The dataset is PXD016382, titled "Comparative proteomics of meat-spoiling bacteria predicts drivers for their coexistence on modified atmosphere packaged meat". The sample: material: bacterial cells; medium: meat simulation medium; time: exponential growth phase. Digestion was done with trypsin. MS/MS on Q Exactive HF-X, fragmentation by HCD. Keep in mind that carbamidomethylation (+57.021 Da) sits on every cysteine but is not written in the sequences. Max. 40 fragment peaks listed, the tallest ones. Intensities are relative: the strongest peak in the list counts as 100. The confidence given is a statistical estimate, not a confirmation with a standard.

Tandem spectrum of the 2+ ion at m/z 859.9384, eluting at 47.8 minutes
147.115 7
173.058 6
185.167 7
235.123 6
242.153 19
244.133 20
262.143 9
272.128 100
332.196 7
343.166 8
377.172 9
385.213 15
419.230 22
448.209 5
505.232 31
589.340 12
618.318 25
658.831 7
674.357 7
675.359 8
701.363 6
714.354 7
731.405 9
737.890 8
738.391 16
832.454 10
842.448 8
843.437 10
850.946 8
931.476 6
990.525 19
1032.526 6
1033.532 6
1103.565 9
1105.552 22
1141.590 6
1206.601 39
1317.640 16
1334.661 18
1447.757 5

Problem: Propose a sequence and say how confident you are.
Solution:
1) DGVIQTDGTTILGADDK, 0.99

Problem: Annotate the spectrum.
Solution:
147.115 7 y1
173.058 6 b2
185.167 7 ?
235.123 6 ?
242.153 19 int IQ
244.133 20 a3
262.143 9 y2
272.128 100 b3
332.196 7 ?
343.166 8 ?
377.172 9 y3
385.213 15 b4
419.230 22 ?
448.209 5 y4
505.232 31 y5
589.340 12 ?
618.318 25 y6
658.831 7 y13-H2O++
674.357 7 ?
675.359 8 ?
701.363 6 ?
714.354 7 ?
731.405 9 y7
737.890 8 ?
738.391 16 ?
832.454 10 y8
842.448 8 ?
843.437 10 ?
850.946 8 ?
931.476 6 ?
990.525 19 y10
1032.526 6 ?
1033.532 6 ?
1103.565 9 ?
1105.552 22 y11
1141.590 6 ?
1206.601 39 y12
1317.640 16 y13-NH3
1334.661 18 y13
1447.757 5 y14

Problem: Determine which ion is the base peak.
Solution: At m/z 272.128: b3, corresponding to the first 3 residues (DGV), charge 1+.

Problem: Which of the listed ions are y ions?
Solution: y1, y2, y3, y4, y5, y6, y7, y8, y10, y11, y12, y13 and y14.

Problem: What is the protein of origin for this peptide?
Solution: Peptidase M20 dimerisation domain-containing protein (CKN69_12570, A0A2R8A1I9, Carnobacterium divergens), residues 93 to 109; number of other genes with the same peptide: 1.